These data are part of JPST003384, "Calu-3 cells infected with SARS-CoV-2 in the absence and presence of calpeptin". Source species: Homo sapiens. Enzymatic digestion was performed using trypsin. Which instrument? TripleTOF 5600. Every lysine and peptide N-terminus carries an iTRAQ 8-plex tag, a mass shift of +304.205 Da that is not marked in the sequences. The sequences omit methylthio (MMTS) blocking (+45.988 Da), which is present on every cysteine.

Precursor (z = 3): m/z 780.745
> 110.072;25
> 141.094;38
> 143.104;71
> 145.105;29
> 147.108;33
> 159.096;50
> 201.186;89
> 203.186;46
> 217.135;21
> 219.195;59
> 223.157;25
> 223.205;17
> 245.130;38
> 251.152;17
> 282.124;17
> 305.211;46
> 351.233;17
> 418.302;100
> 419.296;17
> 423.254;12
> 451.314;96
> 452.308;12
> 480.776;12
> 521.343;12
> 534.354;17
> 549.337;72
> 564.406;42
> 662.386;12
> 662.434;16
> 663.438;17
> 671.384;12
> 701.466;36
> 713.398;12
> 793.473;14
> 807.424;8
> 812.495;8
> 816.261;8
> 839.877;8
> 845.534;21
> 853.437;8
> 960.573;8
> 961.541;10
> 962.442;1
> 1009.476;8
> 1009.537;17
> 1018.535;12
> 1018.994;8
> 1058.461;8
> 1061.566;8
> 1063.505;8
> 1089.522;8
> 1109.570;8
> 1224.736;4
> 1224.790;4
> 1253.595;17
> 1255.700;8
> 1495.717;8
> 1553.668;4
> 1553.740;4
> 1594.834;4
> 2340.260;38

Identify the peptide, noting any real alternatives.
IMIMTDQDQDGSHIK
Match confidence: almost certain

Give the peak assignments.
- immonium H, 110.072
- y3(2+), 351.233
- b1, 418.302
- y5(2+), 423.254
- y1, 451.314
- y6(2+), 480.776
- a2, 521.343
- b2, 549.337
- y2, 564.406
- b3, 662.434
- y3, 701.466
- b4, 793.473
- b6, 1009.537
- b10, 1495.717

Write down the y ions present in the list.
y1, y2, y3, y5 and y6.

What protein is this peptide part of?
DNA topoisomerase 2-alpha (TOP2A, P11388), residues 536 to 550; it is shared, with other genes numbering 1.

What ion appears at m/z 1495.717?
mz=1495.717; ion=b10; description=the first 10 residues (IMIMTDQDQD), charge 1+

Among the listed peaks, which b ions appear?
b1, b2, b3, b4, b6 and b10.